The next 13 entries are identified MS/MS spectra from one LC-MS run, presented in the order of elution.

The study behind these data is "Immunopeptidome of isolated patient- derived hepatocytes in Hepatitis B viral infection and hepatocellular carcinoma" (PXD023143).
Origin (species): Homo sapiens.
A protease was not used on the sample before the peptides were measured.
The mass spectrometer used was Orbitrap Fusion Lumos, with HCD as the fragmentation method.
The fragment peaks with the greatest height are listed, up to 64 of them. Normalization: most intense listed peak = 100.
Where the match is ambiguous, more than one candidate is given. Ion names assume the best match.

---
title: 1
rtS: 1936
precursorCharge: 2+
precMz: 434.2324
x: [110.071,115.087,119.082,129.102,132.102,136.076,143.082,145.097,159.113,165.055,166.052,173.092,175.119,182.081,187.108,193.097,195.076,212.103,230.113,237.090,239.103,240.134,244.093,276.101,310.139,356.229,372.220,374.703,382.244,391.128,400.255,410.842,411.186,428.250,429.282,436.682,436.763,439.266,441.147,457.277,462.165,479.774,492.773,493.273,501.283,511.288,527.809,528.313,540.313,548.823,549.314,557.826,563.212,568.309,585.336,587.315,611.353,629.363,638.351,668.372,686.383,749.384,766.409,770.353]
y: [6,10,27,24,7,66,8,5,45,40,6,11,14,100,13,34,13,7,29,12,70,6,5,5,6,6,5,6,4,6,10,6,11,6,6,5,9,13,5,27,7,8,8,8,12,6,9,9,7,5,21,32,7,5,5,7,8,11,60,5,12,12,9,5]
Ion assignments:
| m/z | ion |
|---|---|
| 136.076 | Imm-Y |
| 145.097 | int TA-CO |
| 173.092 | int TA |
| 182.081 | y1 |
| 212.103 | b2-H2O |
| 230.113 | b2 |
| 239.103 | y2 |
| 310.139 | y3 |
| 356.229 | int QKV |
| 374.703 | y7-H2O(2+) |
| 400.255 | int KVTA |
| 411.186 | y4 |
| 429.282 | a4 |
| 439.266 | b4-H2O |
| 457.277 | b4 |
| 540.313 | b5-H2O |
| 611.353 | b6-H2O |
| 629.363 | b6 |
| 638.351 | y6 |
| 668.372 | b7-H2O |
| 686.383 | b7 |
| 749.384 | y7-NH3 |
| 766.409 | y7 |
Potential peptides:
1. TQKVTAGY - 0.99

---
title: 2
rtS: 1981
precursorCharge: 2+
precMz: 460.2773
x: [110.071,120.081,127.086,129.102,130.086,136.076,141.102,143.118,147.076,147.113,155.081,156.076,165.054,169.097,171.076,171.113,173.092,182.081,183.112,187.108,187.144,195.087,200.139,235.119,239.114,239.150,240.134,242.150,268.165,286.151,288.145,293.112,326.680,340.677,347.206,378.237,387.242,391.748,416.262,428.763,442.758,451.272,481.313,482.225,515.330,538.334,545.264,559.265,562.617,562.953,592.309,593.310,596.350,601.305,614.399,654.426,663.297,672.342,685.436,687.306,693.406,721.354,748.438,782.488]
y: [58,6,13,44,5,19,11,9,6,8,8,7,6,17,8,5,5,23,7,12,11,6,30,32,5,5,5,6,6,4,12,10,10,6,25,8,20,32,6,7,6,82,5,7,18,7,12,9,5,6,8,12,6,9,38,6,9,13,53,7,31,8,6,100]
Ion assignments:
| m/z | ion |
|---|---|
| 110.071 | Imm-H |
| 141.102 | int PA-CO |
| 143.118 | int AV-CO |
| 147.076 | y1 |
| 169.097 | int PA |
| 171.113 | int AV |
| 235.119 | b2 |
| 268.165 | int PAV |
| 286.151 | y2-NH3 |
| 288.145 | b3-H2O |
| 378.237 | b7-H2O(2+) |
| 387.242 | b7(2+) |
| 391.748 | y7(2+) |
| 416.262 | y3 |
| 451.272 | p-H2O(2+) |
| 515.330 | y4 |
| 614.399 | y5 |
| 685.436 | y6 |
| 782.488 | y7 |
Potential peptides:
1. HPAVVIRQ - 0.99

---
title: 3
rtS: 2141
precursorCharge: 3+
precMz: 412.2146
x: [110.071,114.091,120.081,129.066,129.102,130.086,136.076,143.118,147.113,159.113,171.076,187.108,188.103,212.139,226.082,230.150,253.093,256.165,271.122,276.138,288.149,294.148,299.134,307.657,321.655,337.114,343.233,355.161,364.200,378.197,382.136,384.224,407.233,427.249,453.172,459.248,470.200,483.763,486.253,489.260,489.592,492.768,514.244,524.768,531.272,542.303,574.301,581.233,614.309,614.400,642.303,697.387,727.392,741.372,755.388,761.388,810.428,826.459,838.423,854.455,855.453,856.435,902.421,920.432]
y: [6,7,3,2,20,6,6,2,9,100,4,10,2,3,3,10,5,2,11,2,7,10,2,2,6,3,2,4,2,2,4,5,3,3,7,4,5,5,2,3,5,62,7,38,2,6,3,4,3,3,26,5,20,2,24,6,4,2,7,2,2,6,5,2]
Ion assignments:
| m/z | ion |
|---|---|
| 129.102 | y1-H2O |
| 130.086 | y1-NH3 |
| 147.113 | y1 |
| 159.113 | a2 |
| 187.108 | b2 |
| 230.150 | y2-CH4SO |
| 276.138 | y2-H2O |
| 294.148 | y2 |
| 343.233 | y3-CH4SO |
| 355.161 | int PEQ |
| 407.233 | y3 |
| 427.249 | y7-CH4SO(2+) |
| 459.248 | y7(2+) |
| 492.768 | y8-CH4SO(2+) |
| 514.244 | int MRPE |
| 524.768 | y8(2+) |
| 542.303 | y9-CH4SO(2+) |
| 574.301 | y9(2+) |
| 697.387 | y6-CH4SO |
| 761.388 | y6 |
Potential peptides:
1. SVMRPEQIM[Oxidation]K - 0.99

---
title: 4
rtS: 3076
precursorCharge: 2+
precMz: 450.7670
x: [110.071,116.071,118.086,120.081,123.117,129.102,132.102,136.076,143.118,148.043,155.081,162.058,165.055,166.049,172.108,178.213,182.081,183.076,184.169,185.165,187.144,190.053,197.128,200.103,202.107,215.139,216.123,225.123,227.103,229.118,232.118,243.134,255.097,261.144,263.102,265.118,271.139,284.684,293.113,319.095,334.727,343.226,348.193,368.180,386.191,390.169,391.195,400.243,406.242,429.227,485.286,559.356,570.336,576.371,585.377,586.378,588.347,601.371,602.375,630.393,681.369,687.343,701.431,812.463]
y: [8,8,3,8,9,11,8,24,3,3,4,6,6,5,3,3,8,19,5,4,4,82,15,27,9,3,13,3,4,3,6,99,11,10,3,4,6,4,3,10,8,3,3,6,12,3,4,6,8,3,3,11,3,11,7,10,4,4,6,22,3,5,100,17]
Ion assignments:
| m/z | ion |
|---|---|
| 132.102 | y1 |
| 172.108 | a2 |
| 183.076 | b2-NH3 |
| 200.103 | b2 |
| 271.139 | b3 |
| 406.242 | y8-H2O(2+) |
| 559.356 | y5 |
| 630.393 | y6 |
| 681.369 | b7-NH3 |
| 701.431 | y7 |
| 812.463 | y8-NH3 |
Potential peptides:
1. AQAASRLAL - 0.99

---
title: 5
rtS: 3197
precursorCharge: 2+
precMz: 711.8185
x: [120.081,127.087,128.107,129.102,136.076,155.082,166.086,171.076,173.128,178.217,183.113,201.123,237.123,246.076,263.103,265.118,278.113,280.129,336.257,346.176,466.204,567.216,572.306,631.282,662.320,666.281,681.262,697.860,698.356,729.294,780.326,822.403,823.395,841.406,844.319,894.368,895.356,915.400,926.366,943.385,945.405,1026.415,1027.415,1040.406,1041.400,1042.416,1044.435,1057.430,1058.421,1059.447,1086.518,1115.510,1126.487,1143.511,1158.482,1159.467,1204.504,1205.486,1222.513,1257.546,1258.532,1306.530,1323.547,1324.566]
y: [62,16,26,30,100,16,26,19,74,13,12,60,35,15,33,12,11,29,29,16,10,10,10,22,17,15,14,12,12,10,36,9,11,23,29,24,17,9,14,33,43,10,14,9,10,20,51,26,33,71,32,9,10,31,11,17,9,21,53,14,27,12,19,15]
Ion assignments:
| m/z | ion |
|---|---|
| 120.081 | Imm-F |
| 136.076 | Imm-Y |
| 166.086 | y1 |
| 173.128 | a2 |
| 183.113 | b2-H2O |
| 201.123 | b2 |
| 237.123 | int TY-CO |
| 263.103 | y2-NH3 |
| 265.118 | int TY |
| 278.113 | int YN |
| 280.129 | y2 |
| 346.176 | b3-H2O |
| 466.204 | int HDVN |
| 631.282 | y5 |
| 945.405 | y8 |
| 1026.415 | b9-H2O |
| 1027.415 | b9-NH3 |
| 1042.416 | y9-NH3 |
| 1044.435 | b9 |
| 1059.447 | y9 |
| 1115.510 | a10 |
| 1126.487 | b10-NH3 |
| 1143.511 | b10 |
| 1204.504 | y10-H2O |
| 1205.486 | y10-NH3 |
| 1222.513 | y10 |
| 1257.546 | b11 |
| 1306.530 | y11-NH3 |
| 1323.547 | y11 |
Potential peptides:
1. VTYNGQEHDVNF - 0.99

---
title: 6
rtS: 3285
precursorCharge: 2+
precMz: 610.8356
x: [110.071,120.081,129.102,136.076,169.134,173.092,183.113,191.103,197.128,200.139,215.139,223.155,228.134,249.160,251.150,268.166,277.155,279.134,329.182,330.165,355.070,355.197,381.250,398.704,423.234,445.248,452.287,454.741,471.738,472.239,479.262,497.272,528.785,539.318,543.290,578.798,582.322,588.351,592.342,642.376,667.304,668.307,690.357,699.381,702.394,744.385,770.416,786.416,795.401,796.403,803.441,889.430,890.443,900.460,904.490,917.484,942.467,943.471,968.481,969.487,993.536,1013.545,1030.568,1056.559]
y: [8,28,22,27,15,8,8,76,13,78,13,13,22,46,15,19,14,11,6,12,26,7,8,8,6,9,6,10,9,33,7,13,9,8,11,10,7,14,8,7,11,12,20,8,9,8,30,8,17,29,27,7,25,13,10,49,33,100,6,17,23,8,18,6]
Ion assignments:
| m/z | ion |
|---|---|
| 120.081 | Imm-F |
| 173.092 | y2-H2O |
| 191.103 | y2 |
| 200.139 | a2 |
| 228.134 | b2 |
| 277.155 | b5-H2O(2+) |
| 329.182 | b3 |
| 497.272 | y9(2+) |
| 699.381 | b6 |
| 770.416 | b7 |
| 900.460 | b8-NH3 |
| 917.484 | b8 |
| 993.536 | y9 |
| 1013.545 | b9-NH3 |
| 1030.568 | b9 |
Potential peptides:
1. NITNKQAFITA - 0.99

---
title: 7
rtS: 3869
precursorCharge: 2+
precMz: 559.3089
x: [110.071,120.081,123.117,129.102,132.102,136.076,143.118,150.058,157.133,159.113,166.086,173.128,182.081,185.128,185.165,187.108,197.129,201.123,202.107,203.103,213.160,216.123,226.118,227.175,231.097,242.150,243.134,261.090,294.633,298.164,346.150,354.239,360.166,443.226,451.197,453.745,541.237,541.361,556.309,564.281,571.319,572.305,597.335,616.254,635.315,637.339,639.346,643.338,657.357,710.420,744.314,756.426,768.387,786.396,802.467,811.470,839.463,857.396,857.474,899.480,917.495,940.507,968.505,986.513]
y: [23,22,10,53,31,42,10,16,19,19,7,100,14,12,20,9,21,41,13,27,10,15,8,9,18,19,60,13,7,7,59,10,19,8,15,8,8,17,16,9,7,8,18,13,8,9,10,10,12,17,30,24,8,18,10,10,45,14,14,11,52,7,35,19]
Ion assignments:
| m/z | ion |
|---|---|
| 132.102 | y1 |
| 173.128 | a2 |
| 201.123 | b2 |
| 243.134 | y2-H2O |
| 572.305 | b6 |
| 643.338 | b7 |
| 756.426 | b8 |
| 802.467 | y8 |
| 839.463 | b9-H2O |
| 857.474 | b9 |
| 899.480 | y9-H2O |
| 917.495 | y9 |
| 968.505 | b10-H2O |
| 986.513 | b10 |
Potential peptides:
1. SLDGKAALTEL - 0.99

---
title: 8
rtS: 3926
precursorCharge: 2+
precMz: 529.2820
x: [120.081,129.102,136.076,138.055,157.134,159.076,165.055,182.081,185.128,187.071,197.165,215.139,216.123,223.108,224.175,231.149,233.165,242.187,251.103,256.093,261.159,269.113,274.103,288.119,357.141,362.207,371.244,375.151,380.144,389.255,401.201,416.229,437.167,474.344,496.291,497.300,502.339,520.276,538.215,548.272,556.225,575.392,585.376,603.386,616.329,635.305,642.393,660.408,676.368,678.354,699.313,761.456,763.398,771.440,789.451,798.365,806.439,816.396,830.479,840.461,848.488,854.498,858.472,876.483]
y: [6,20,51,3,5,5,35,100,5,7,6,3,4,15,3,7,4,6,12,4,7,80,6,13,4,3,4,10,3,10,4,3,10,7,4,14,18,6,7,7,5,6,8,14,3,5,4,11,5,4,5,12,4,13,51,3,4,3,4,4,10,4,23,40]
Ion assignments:
| m/z | ion |
|---|---|
| 120.081 | Imm-F |
| 136.076 | Imm-Y |
| 159.076 | int TG |
| 182.081 | y1 |
| 187.071 | int GE |
| 215.139 | int LT |
| 224.175 | b2-H2O |
| 233.165 | int LF-CO |
| 242.187 | b2 |
| 251.103 | y2-H2O |
| 256.093 | int GES-H2O |
| 261.159 | int LF |
| 269.113 | y2 |
| 274.103 | int GES |
| 288.119 | int TGE |
| 362.207 | int FLT |
| 371.244 | b3-H2O |
| 375.151 | int TGES |
| 380.144 | y3-H2O |
| 389.255 | b3 |
| 401.201 | int LTGE |
| 437.167 | y4-H2O |
| 474.344 | a4 |
| 502.339 | b4 |
| 520.276 | p-H2O(2+) |
| 538.215 | y5-H2O |
| 556.225 | y5 |
| 575.392 | a5 |
| 585.376 | b5-H2O |
| 603.386 | b5 |
| 642.393 | b6-H2O |
| 660.408 | b6 |
| 761.456 | a7 |
| 771.440 | b7-H2O |
| 789.451 | b7 |
| 798.365 | y7-H2O |
| 848.488 | a8 |
| 858.472 | b8-H2O |
| 876.483 | b8 |
Potential peptides:
1. KLFLTGESY - 0.99

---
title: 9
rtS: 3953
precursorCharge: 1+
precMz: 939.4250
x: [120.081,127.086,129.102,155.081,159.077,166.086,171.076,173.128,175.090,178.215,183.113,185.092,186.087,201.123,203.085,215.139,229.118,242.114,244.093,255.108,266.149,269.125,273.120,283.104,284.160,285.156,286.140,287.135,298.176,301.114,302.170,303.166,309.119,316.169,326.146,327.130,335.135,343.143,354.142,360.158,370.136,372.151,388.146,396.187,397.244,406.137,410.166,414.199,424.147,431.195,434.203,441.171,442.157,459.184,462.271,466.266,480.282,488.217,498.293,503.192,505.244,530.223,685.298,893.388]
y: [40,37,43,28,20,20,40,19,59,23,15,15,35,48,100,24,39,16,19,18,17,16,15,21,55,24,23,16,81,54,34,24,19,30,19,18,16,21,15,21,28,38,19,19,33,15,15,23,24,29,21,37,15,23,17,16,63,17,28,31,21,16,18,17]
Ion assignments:
| m/z | ion |
|---|---|
| 120.081 | Imm-F |
| 166.086 | y1 |
| 175.090 | a2 |
| 203.085 | b2 |
| 316.169 | b3 |
| 431.195 | b4 |
| 434.203 | y4-H2O |
| 488.217 | b5 |
| 685.298 | b7-H2O |
Potential peptides:
1. AMIDGQSAF - 0.98

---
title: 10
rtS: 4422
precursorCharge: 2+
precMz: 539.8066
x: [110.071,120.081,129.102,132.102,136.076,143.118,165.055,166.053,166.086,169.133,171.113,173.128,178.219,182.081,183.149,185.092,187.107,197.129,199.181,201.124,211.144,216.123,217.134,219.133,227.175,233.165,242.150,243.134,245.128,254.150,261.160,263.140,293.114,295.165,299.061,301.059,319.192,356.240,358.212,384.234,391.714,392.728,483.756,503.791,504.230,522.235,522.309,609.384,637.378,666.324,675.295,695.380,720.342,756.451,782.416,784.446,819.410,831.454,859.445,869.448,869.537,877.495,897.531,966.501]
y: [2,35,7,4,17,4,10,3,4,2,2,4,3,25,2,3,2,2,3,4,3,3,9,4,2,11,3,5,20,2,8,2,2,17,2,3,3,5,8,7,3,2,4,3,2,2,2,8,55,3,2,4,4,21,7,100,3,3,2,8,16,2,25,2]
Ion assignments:
| m/z | ion |
|---|---|
| 120.081 | Imm-F |
| 136.076 | Imm-Y |
| 169.133 | int VP-CO |
| 182.081 | y1 |
| 197.129 | int VP |
| 233.165 | int FL-CO |
| 254.150 | int VPG |
| 261.160 | int FL |
| 295.165 | y2 |
| 319.192 | b6(2+) |
| 356.240 | a3 |
| 384.234 | b3 |
| 392.728 | b7(2+) |
| 609.384 | a6 |
| 637.378 | b6 |
| 695.380 | y6 |
| 756.451 | a7 |
| 784.446 | b7 |
| 869.537 | a8 |
| 897.531 | b8 |
Potential peptides:
1. RQVPGVFLY - 0.98

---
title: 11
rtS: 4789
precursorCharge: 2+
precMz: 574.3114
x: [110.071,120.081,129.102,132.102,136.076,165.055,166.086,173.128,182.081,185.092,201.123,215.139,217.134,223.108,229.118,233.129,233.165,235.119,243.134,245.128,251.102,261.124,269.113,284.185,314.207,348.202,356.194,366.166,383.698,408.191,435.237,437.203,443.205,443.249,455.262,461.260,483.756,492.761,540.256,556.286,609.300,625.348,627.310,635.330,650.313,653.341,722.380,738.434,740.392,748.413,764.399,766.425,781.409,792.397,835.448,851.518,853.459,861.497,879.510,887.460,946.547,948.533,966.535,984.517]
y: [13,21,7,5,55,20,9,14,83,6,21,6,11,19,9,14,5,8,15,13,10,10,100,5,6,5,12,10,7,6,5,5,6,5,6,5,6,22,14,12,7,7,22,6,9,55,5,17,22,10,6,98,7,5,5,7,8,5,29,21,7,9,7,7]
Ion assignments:
| m/z | ion |
|---|---|
| 110.071 | Imm-H |
| 120.081 | Imm-F |
| 136.076 | Imm-Y |
| 173.128 | int IS-CO |
| 182.081 | y1 |
| 201.123 | int IS |
| 235.119 | int PH |
| 251.102 | y2-H2O |
| 269.113 | y2 |
| 314.207 | int LIS |
| 348.202 | b3 |
| 435.237 | b4 |
| 443.205 | int HSFA |
| 540.256 | int PHSFA |
| 625.348 | a6 |
| 635.330 | b6-H2O |
| 653.341 | b6 |
| 738.434 | a7 |
| 748.413 | b7-H2O |
| 766.425 | b7 |
| 851.518 | a8 |
| 861.497 | b8-H2O |
| 879.510 | b8 |
| 948.533 | b9-H2O |
| 966.535 | b9 |
Potential peptides:
1. IPHSFALISY - 0.99
Further peaks fit a co-eluting peptide: YPFIGDVHSL/2 at m/z 574.29, with y1 132.102, b2 261.124, y3 356.194, b3 408.191, y4 455.262, y6 627.310, y7 740.392, b7 792.397, y8 887.460, y9 984.517

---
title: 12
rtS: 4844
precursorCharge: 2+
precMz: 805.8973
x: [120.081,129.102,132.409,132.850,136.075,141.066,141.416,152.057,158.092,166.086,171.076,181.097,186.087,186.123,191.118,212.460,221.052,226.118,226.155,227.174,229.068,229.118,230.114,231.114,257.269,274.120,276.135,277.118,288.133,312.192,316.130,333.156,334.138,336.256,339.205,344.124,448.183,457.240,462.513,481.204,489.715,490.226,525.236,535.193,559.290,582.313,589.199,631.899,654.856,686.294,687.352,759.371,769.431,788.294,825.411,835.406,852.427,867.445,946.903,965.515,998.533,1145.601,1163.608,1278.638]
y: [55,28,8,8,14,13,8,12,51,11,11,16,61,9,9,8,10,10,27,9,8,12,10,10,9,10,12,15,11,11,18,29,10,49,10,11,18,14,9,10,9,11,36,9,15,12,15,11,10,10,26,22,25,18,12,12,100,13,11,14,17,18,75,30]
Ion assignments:
| m/z | ion |
|---|---|
| 120.081 | Imm-F |
| 158.092 | a2 |
| 166.086 | y1 |
| 186.087 | b2 |
| 226.155 | int PK |
| 230.114 | int TQ |
| 276.135 | y2-H2O |
| 277.118 | y2-NH3 |
| 312.192 | int PTL |
| 316.130 | b3-NH3 |
| 333.156 | b3 |
| 334.138 | int AFD |
| 448.183 | b4 |
| 559.290 | int PKTMT |
| 582.313 | y10(2+) |
| 687.352 | int PKTMTQ |
| 759.371 | b7 |
| 835.406 | y7-NH3 |
| 852.427 | y7 |
| 965.515 | y8 |
| 1145.601 | y10-H2O |
| 1163.608 | y10 |
| 1278.638 | y11 |
Potential peptides:
1. NAFDPTLPKTMTQF - 0.90

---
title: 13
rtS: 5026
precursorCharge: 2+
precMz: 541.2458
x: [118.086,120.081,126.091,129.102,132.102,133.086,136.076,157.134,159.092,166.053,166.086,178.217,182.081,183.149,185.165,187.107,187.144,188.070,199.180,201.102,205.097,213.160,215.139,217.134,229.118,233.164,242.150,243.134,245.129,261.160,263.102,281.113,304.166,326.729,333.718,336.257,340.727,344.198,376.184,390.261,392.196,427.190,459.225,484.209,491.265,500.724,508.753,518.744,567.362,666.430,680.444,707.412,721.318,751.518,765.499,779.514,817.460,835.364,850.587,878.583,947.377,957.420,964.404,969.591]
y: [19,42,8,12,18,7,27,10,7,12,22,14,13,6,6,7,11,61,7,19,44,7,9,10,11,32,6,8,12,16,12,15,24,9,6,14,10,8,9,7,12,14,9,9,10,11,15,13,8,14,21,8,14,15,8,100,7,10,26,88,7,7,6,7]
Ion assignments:
| m/z | ion |
|---|---|
| 118.086 | y1 |
| 120.081 | Imm-F |
| 217.134 | a2 |
| 229.118 | y2-H2O |
| 245.129 | b2 |
| 392.196 | b3 |
| 491.265 | b4 |
| 721.318 | b6 |
| 835.364 | b7 |
| 947.377 | b8-NH3 |
| 964.404 | b8 |
Potential peptides:
1. FPFVDDNEV - 0.90